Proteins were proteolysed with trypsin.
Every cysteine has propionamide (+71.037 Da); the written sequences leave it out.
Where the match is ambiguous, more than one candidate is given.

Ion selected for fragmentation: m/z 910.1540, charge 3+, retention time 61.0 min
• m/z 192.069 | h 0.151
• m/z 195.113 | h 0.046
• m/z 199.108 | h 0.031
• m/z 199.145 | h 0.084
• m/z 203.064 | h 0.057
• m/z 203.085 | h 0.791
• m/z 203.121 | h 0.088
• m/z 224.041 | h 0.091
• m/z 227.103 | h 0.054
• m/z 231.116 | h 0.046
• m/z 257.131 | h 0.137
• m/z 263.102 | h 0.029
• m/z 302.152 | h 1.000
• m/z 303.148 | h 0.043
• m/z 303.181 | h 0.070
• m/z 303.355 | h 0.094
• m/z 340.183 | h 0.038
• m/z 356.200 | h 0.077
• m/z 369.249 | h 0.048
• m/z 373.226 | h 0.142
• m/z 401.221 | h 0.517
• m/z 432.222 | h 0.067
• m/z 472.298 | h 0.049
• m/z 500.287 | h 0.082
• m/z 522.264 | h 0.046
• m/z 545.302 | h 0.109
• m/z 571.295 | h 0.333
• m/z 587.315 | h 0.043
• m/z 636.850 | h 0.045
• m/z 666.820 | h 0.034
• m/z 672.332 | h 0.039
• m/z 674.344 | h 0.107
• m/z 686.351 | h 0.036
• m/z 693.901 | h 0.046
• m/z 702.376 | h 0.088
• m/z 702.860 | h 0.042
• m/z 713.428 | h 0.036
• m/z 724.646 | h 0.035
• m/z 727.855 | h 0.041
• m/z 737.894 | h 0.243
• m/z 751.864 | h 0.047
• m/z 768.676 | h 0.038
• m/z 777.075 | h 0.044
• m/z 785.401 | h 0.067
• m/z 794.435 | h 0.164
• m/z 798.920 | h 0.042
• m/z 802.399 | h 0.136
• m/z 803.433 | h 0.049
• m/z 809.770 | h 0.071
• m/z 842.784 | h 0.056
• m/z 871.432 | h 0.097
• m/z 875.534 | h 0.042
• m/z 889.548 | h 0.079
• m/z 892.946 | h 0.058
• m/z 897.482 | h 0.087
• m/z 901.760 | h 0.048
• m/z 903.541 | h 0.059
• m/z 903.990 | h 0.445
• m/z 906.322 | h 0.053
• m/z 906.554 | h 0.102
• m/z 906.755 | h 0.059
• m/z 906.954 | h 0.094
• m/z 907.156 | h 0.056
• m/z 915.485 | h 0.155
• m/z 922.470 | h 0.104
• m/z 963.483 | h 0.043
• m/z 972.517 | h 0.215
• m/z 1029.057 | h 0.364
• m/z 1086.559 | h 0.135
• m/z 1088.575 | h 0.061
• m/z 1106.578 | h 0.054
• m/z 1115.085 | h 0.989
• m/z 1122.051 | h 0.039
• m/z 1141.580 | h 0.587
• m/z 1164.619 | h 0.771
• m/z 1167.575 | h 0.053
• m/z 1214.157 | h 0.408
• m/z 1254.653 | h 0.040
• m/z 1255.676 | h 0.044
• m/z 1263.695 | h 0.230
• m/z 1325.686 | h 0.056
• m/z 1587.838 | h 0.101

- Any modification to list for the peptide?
  No modification to report.

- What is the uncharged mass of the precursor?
  2727.440 Da, i.e. (m/z − 1.00728) × 3.

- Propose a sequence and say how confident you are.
  AMVVVGDLHPLRDALPELQELEAGR (99%)

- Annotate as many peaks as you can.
  - 199.108: int(PE-CO)
- 199.145: int(VV)
- 203.085: b2+
- 203.121: int(MV-CO)
- 227.103: int(PE)
- 231.116: int(MV)
- 302.152: b3+
- 303.181: y3+
- 373.226: a4+
- 401.221: b4+
- 432.222: y4+
- 500.287: b5+
- 545.302: y5+
- 571.295: y10++
- 672.332: b7+
- 674.344: y6+
- 702.376: b13++
- 737.894: b14++
- 794.435: b15++
- 798.920: y14++
- 802.399: y7+
- 809.770: y22+++
- 897.482: y8-H2O+
- 903.990: y16++
- 915.485: y8+
- 922.470: b9+
- 972.517: y17++
- 1029.057: y18++
- 1086.559: y19++
- 1106.578: y20-NH3++
- 1115.085: y20++
- 1141.580: y10+
- 1164.619: y21++
- 1214.157: y22++
- 1254.653: y11+
- 1263.695: y23++
- 1325.686: y12+
- 1587.838: b15+